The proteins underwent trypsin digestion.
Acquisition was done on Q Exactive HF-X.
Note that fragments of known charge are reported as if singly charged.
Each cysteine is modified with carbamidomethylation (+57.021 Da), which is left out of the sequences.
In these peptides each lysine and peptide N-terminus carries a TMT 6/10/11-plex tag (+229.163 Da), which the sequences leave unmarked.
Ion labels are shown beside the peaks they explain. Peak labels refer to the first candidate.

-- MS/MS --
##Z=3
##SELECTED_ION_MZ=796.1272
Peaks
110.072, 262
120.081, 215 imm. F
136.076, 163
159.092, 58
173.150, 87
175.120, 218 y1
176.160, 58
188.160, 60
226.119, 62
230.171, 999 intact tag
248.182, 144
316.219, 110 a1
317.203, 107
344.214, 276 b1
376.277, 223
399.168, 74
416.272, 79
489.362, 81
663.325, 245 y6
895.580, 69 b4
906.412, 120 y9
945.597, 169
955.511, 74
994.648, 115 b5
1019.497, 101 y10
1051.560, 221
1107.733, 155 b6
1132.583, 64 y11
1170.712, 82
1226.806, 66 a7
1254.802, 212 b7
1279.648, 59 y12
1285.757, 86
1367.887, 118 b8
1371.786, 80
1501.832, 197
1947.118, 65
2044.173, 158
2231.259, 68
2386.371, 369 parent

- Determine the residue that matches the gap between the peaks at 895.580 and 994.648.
  That is a gap of 99.068, so it matches valine (V) (residue mass 99.068).

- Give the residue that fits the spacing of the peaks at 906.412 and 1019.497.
  The match is leucine or isoleucine (L/I): gap 113.085, residue mass 113.084.

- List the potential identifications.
  NPPKVLFLLGADGGCITR 0.99